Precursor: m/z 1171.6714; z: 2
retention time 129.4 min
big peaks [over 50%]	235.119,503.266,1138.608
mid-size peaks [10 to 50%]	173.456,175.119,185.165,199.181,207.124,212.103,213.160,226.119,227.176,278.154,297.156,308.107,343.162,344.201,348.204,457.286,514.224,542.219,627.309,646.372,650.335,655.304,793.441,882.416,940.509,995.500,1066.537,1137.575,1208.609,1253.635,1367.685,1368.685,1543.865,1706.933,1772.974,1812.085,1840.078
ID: LVMLLTGAPSIRDVILFPQMK (prob. 90%)
Mods: none
Calculated monoisotopic mass: 2341.3266 Da
Explained intensity: 27%
Bond coverage: 8 of 20
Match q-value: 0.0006
Taxon: Fusobacterium nucleatum
Neutral mass: 2341.328 Da
Order taken from the database: L1-V2, T6-A8, P9-L16, P18-Q19, M20-K21
Peaks accounted for: a(2) at 185.165 | b(2) at 213.160 | int. GAP at 226.119 | y(2) at 278.154 | b(3) at 344.201 | b(4) at 457.286 | y(4) at 503.266 | y(5) at 650.335 | y(13) at 1543.865 | y(16) at 1772.974 | a(17) at 1812.085 | b(17) at 1840.078

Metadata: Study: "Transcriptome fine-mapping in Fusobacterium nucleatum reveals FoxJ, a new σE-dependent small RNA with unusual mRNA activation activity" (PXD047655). Source organism: Fusobacterium nucleatum subsp. nucleatum ATCC 23726. Recorded for this sample: strain: ATCC 23726; material: cells; genome: NZ_CP028109.1. Cleavage enzyme: trypsin. Acquisition: HCD on Orbitrap Fusion.